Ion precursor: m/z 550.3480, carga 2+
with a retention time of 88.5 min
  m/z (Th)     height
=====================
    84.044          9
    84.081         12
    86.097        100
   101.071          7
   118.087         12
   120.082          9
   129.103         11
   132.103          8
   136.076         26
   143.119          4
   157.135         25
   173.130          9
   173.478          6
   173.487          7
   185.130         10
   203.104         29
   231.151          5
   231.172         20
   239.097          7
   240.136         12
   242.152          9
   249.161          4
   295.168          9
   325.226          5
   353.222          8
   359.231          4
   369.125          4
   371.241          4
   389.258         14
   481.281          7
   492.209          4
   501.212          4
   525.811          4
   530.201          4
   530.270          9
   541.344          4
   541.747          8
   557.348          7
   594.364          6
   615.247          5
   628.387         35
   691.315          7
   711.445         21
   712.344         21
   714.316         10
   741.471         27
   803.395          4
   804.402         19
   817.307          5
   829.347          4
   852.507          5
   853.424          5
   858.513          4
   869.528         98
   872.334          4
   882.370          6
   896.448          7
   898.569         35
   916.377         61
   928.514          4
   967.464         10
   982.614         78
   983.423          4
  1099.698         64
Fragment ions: 84.044 (imm. Q-17) | 84.081 (imm. K-17) | 86.097 (imm. L/I) | 101.071 (imm. Q) | 118.087 (y1) | 120.082 (imm. F) | 157.135 (int AL-28) | 185.130 (int AL) | 231.172 (y2) | 240.136 (int PAA) | 242.152 (int LQ) | 353.222 (int PAAL) | 359.231 (y3) | 371.241 (b7^2) | 389.258 (b3) | 481.281 (int PAALQ) | 541.344 (precursor-18^2) | 557.348 (b5) | 594.364 (int PAALQL) | 628.387 (b6) | 711.445 (y7) | 741.471 (b7) | 852.507 (b8-17) | 858.513 (y8) | 869.528 (b8) | 982.614 (b9) | 1099.698 (precursor)
Putative IDs:
  KIFPAALQLV [99%]
Molecular formula: C54H90N12O12
Precursor error: +1.2 ppm
Matched intensity: 62%
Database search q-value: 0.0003
Taxon: Homo sapiens
Measured neutral mass: 1098.681 Da

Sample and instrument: Material from Homo sapiens was analysed. Conditions of this sample: run type: fraction series; strain: SK-N-MC expressing HLA-A*02:01; material: cells; health: Ewing sarcoma; treatment: untreated; extract: HLA class I peptides (bb7.2 immunoprecipitation); fraction: 5. Digestion enzyme: none used. The peptides were measured on Orbitrap Fusion.